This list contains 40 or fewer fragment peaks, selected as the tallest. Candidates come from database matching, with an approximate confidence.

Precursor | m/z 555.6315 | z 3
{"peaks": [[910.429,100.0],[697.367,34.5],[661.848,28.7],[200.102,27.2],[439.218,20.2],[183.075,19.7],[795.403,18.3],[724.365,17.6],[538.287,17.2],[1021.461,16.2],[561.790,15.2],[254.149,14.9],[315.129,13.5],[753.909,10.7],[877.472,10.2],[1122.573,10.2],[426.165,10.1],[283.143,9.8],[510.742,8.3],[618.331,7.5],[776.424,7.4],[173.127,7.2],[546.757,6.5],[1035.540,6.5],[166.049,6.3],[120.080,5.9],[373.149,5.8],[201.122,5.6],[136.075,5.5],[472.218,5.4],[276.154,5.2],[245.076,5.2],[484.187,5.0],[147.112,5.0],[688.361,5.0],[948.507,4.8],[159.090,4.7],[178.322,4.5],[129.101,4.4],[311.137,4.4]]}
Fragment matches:
| m/z | ion |
|---|---|
| 147.112 | y1 +K |
| 776.424 | y7 |
| 877.472 | y8 +T |
| 948.507 | y9 +A |
| 1035.540 | y10 +S |
| 1122.573 | y11 +S |
| 561.790 | y11^2 |
| 618.331 | y12^2 +L |
| 661.848 | y13^2 +S |
| 697.367 | y14^2 +A |
| 753.909 | y15^2 +L |
| 129.101 | y1-18 |
| 688.361 | y14-18^2 |
| 254.149 | b3-18 |
Peptide call: ASLASLSSATGESSIRK
Conf.: near certain, 99%
Elemental formula: C68H121N21O27 | Matched intensity: 32% | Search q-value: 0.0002 | Organism: Rhodotorula toruloides | Order taken from the database: A1-S2, G11-R16
Probable second peptide in the scan: AQDAWVYEK (2+, m/z 555.27): b2 200.102, y2 276.154, b3 315.129, y3 439.218, y4 538.287, y5 724.365, y6 795.403, y7 910.429

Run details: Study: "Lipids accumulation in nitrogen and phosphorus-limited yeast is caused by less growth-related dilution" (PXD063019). Organisms in this study: Yarrowia lipolytica and Rhodotorula toruloides. Conditions of this sample: strain: IFO0880; material: cells; method: label-free data-dependent acquisition, Orbitrap Fusion Lumos. Protein cleavage by trypsin. Fragmentation by HCD.